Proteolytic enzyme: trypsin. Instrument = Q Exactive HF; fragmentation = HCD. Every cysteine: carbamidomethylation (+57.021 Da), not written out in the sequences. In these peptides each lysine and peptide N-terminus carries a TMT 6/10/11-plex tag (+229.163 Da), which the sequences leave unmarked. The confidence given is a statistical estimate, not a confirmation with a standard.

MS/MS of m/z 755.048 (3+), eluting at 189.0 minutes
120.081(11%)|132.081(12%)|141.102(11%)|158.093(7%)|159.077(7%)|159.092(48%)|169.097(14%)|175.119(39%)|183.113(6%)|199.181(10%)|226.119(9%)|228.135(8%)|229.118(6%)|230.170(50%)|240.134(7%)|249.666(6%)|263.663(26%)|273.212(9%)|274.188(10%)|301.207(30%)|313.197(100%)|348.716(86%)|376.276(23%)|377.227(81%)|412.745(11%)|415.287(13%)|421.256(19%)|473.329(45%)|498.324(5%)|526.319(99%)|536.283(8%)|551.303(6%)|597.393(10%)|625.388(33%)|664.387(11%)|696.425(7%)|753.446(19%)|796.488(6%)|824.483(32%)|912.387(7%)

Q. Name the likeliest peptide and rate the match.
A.
1. APQVAGALLDADCSEDFVR (secure, 99%)

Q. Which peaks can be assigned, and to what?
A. 175.119 [y1], 274.188 [y2], 421.256 [y3], 536.283 [y4], 912.387 [y7], 301.207 [b1], 526.319 [b3], 625.388 [b4], 696.425 [b5], 753.446 [b6], 824.483 [b7], 158.093 [y1-NH3], 273.212 [a1], 498.324 [a3], 597.393 [a4], 796.488 [a7], 228.135 [internal VAG], 120.081 [immonium F], 230.170 [intact tag]

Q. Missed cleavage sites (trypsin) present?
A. No missed sites.

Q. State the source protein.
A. Clathrin heavy chain linker core motif domain-containing protein (EHUX00137_LOCUS25316, A0A7S3SR03), residues 845 to 863 (shared; other genes: 2).

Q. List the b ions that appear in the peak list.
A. b1, b3, b4, b5, b6 and b7.